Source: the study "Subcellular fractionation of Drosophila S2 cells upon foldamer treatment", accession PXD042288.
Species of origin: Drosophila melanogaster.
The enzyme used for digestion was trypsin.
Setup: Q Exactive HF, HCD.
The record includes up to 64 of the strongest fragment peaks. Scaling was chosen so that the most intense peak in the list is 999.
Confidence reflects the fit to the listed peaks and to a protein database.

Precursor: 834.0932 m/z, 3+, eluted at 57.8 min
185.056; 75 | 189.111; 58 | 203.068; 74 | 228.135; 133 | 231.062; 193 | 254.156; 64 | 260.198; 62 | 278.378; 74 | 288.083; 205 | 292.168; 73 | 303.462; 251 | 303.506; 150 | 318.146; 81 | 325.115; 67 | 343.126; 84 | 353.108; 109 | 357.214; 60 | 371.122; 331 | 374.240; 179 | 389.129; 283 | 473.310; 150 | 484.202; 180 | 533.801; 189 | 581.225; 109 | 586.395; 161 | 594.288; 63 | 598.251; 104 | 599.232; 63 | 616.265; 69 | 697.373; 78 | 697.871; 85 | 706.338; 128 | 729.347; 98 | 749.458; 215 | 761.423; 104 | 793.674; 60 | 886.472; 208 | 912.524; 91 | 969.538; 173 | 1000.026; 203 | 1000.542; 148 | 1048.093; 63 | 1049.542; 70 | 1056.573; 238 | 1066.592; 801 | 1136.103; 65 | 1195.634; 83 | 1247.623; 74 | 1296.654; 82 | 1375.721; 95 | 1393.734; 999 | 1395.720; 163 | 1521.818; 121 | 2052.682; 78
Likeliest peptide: DDGTLNISYKPTEPGYYIVNLK [0.99]
Elemental formula: C114H174N26O37
Monoisotopic mass: 2499.2533 Da
Mass error: +1.8 ppm
Share of listed intensity explained: 76%
Backbone bonds with an ion: 17 of 21
Precursor neutral mass: 2499.258 Da
Peak identities:
203.068  a2
228.135  LN internal
231.062  b2
260.198  y2
288.083  b3
292.168  YK internal
318.146  PGY internal
357.214  y3-NH3
371.122  b4-H2O
374.240  y3
389.129  b4
473.310  y4
484.202  b5-H2O
533.801  y9^2+
586.395  y5
594.288  b11-NH3^2+
598.251  b6-H2O
599.232  b6-NH3
616.265  b6
697.373  y12^2+
697.871  y12^2+ isotope
729.347  b7
749.458  y6
761.423  y13^2+
886.472  y15^2+
912.524  y7
969.538  y8
1000.026  y17^2+
1056.573  y18^2+
1066.592  y9
1195.634  y10
1375.721  y12-H2O
1393.734  y12
1521.818  y13